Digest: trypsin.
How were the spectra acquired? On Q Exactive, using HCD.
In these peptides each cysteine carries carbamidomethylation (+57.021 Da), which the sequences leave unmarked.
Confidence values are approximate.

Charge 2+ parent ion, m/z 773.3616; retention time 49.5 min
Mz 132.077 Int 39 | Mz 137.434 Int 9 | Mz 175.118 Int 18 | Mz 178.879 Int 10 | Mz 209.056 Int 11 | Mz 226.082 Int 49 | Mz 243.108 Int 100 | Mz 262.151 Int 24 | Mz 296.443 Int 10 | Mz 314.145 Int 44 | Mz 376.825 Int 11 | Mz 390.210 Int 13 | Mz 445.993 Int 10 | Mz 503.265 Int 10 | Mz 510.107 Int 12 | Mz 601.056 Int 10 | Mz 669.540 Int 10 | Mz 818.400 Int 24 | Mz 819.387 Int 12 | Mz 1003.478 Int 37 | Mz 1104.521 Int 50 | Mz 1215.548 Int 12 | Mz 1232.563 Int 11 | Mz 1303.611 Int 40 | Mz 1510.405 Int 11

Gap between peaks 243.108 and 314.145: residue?
The gap comes to 71.037. The residue that fits is alanine (A), residue mass 71.037.

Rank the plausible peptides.
NQAQTNANQWQSR
Match confidence: 99%

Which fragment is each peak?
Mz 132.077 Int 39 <unknown> | Mz 137.434 Int 9 <unknown> | Mz 175.118 Int 18 <y1+> | Mz 178.879 Int 10 <unknown> | Mz 209.056 Int 11 <unknown> | Mz 226.082 Int 49 <b2-NH3+> | Mz 243.108 Int 100 <b2+> | Mz 262.151 Int 24 <y2+> | Mz 296.443 Int 10 <unknown> | Mz 314.145 Int 44 <b3+> | Mz 376.825 Int 11 <unknown> | Mz 390.210 Int 13 <y3+> | Mz 445.993 Int 10 <unknown> | Mz 503.265 Int 10 <unknown> | Mz 510.107 Int 12 <unknown> | Mz 601.056 Int 10 <unknown> | Mz 669.540 Int 10 <unknown> | Mz 818.400 Int 24 <y6+> | Mz 819.387 Int 12 <unknown> | Mz 1003.478 Int 37 <y8+> | Mz 1104.521 Int 50 <y9+> | Mz 1215.548 Int 12 <y10-NH3+> | Mz 1232.563 Int 11 <y10+> | Mz 1303.611 Int 40 <y11+> | Mz 1510.405 Int 11 <unknown>

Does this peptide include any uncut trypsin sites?
Zero missed sites.

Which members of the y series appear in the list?
y1, y2, y3, y6, y8, y9, y10 and y11.

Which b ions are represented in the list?
b2 and b3.

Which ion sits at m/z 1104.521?
m/z 1104.521 represents y9+, namely the last 9 residues (TNANQWQSR), charge 1+.